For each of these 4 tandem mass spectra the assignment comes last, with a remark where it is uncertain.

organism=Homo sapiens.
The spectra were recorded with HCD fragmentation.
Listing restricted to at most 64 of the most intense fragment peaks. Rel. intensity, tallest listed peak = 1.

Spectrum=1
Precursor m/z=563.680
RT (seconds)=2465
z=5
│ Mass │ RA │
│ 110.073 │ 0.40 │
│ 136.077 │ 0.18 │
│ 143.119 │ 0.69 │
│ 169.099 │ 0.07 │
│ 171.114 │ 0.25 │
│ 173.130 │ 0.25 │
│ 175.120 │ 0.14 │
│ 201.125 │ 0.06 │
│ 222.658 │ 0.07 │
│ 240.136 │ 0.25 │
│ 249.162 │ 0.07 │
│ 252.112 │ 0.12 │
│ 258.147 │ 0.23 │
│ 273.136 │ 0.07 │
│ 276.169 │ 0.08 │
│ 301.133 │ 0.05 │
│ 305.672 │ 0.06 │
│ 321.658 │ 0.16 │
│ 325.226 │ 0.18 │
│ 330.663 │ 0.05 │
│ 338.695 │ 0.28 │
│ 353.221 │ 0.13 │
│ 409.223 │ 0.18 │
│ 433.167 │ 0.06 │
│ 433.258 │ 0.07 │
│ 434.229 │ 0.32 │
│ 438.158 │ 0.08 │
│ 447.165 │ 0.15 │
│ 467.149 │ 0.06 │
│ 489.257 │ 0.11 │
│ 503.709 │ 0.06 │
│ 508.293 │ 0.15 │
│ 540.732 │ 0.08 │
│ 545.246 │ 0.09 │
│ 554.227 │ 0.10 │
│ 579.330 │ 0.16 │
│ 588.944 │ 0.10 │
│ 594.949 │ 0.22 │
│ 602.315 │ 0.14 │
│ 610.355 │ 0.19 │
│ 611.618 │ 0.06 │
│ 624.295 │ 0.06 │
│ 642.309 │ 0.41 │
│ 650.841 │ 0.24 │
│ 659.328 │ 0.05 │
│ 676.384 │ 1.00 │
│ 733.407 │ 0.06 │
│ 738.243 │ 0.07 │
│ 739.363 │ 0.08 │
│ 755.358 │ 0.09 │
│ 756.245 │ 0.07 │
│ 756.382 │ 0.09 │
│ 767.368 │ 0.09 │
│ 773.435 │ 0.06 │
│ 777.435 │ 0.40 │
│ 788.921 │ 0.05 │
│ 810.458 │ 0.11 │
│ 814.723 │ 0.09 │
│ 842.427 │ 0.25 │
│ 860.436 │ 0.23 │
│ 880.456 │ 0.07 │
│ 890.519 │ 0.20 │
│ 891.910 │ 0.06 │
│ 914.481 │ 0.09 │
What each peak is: 110.073 (imm. H) | 136.077 (imm. Y) | 175.120 (y1) | 338.695 (y6^2) | 409.223 (y3) | 508.293 (y4) | 579.330 (y5) | 676.384 (y6) | 777.435 (y7) | 890.519 (y8)
Peptide call: AEYPDLRKHNNC[+57.0215]MASHLTPAVYAR
Confidence in the match: highly likely, 90%
Also possible: none
Formula: C121H188N38O36S2 | Share of listed intensity explained: 31% | Observed mass: 2813.364 Da

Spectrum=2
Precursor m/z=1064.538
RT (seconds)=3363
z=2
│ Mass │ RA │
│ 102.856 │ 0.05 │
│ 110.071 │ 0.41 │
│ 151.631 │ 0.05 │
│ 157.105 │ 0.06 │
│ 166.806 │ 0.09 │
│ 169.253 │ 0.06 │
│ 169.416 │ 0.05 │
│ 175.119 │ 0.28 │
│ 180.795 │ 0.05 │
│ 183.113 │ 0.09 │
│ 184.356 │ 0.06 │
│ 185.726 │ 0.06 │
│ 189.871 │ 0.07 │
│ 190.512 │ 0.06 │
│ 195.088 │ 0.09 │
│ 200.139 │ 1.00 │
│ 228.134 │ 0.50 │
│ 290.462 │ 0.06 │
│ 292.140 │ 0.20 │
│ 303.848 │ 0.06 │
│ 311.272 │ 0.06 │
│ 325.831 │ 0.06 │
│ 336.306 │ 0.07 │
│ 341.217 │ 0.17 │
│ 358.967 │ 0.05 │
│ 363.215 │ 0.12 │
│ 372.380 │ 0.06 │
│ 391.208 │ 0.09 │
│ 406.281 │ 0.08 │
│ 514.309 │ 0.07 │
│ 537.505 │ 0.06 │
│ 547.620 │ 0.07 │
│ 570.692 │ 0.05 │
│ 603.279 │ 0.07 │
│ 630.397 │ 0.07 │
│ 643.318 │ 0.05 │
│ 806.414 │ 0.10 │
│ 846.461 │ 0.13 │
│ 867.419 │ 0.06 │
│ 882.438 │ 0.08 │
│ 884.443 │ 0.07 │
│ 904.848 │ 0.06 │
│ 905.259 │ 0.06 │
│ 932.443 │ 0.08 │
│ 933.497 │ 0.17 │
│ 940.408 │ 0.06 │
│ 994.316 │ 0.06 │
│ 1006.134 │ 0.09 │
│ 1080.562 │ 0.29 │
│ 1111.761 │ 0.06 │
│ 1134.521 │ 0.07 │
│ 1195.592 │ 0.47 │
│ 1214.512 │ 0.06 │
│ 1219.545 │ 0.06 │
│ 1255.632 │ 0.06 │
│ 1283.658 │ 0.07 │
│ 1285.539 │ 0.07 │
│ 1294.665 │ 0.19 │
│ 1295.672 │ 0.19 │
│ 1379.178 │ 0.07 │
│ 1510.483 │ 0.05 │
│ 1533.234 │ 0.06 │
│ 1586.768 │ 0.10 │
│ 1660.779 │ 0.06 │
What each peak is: 110.071 (imm. H) | 175.119 (y1) | 195.088 (internal GH) | 200.139 (a2) | 228.134 (b2) | 292.140 (internal PGH) | 341.217 (b3) | 391.208 (internal PGHV) | 630.397 (y6) | 846.461 (y8) | 933.497 (b9) | 1080.562 (y10) | 1195.592 (b11) | 1294.665 (y12) | 1295.672 (y12 13C)
Peptide call: NLIDSPGHVDFSSEVTAALR
Confidence in the match: highly likely, 90%
Also possible: none
Formula: C92H146N26O32 | Share of listed intensity explained: 57% | Observed mass: 2127.061 Da

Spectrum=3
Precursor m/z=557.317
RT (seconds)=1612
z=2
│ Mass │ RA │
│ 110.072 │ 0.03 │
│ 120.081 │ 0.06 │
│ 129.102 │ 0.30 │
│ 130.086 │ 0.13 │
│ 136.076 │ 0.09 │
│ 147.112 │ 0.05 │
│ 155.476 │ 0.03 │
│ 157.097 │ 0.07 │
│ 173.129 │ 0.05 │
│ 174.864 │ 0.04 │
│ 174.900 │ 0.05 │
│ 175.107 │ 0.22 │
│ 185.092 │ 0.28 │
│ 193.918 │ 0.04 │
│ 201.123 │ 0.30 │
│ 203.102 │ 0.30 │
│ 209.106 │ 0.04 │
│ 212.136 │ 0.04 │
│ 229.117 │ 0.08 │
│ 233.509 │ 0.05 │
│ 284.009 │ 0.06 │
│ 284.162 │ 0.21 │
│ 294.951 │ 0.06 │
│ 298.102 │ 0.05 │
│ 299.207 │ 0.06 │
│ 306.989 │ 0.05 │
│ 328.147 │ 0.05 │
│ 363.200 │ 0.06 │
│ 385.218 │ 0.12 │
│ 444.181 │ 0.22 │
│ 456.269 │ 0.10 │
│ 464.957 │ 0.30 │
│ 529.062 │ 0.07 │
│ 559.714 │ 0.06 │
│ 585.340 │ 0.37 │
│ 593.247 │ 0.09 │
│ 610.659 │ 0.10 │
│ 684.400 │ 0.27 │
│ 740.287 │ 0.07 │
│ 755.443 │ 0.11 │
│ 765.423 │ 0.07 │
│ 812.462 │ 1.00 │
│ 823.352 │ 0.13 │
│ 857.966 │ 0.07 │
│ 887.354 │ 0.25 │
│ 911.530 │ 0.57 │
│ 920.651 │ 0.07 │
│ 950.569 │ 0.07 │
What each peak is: 110.072 (imm. H) | 129.102 (y1-H2O) | 130.086 (y1-NH3) | 147.112 (y1) | 157.097 (internal VG) | 173.129 (internal TV-CO) | 175.107 (a2) | 185.092 (b2-H2O) | 201.123 (internal TV) | 203.102 (b2) | 284.162 (b3-H2O) | 385.218 (y3) | 456.269 (y9^2) | 585.340 (y5) | 684.400 (y6) | 755.443 (y7) | 812.462 (y8) | 911.530 (y9)
Peptide call: TTVGAVTVTHK
Confidence in the match: almost certain, 99%
Also possible: none
Formula: C48H84N14O16 | Share of listed intensity explained: 64% | Observed mass: 1112.619 Da

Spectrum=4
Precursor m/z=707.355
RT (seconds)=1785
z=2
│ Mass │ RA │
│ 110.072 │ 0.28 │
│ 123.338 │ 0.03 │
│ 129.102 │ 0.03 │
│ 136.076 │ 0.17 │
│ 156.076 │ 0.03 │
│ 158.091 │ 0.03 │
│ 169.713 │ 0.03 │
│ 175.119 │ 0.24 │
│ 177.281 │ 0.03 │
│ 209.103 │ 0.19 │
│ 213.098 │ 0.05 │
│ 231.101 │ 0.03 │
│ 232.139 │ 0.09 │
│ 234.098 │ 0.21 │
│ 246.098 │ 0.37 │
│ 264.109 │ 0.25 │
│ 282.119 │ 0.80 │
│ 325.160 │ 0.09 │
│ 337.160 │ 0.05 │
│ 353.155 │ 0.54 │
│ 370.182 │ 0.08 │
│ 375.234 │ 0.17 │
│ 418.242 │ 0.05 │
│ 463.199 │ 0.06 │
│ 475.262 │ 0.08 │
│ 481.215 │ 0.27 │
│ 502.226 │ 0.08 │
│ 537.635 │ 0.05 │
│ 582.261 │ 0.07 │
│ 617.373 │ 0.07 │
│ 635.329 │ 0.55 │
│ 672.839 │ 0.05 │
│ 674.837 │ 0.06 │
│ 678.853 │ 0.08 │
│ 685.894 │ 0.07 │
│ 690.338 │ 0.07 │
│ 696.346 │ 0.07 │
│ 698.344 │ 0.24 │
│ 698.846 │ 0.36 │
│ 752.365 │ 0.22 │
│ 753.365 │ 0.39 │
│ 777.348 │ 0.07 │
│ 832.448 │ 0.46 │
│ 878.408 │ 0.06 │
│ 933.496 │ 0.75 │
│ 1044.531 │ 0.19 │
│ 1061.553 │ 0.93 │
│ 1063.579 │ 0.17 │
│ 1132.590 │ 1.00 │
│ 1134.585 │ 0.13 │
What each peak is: 110.072 (imm. H) | 158.091 (y1-NH3) | 175.119 (y1) | 209.103 (internal HA) | 264.109 (b3-H2O) | 282.119 (b3) | 325.160 (a4) | 337.160 (internal HAQ) | 353.155 (b4) | 375.234 (y3) | 463.199 (b5-H2O) | 481.215 (b5) | 582.261 (b6) | 635.329 (y11^2) | 698.344 (precursor-H2O^2) | 698.846 (precursor-NH3^2) | 832.448 (y7) | 933.496 (y8) | 1044.531 (y9-NH3) | 1061.553 (y9) | 1132.590 (y10)
Peptide call: GSHAQTSQIQ[+0.9840]SIR
Confidence in the match: more likely than not, 65%
Also possible: GSHAQTSQ[+0.9840]IQSIR (less likely, 30%)
The fragments leave the site open.
Observed mass: 1412.695 Da